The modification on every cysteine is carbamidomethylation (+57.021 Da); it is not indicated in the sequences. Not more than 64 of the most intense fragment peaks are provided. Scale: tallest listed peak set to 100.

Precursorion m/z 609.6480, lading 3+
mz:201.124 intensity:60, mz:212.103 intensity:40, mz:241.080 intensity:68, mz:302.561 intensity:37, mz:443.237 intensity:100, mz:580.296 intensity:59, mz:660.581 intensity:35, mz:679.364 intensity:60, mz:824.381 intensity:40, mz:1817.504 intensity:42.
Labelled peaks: 212.103 (internal PN); 443.237 (y5); 580.296 (y6); 679.364 (y7); 824.381 (b9)
Plausible peptides:
1. SSTGHGSPLPNLVHGGPGR (0.60)

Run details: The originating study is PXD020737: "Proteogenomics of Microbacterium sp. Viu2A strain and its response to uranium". The sample comes from Microbacterium sp. Digestion enzyme: trypsin. The spectra were recorded on Q Exactive HF.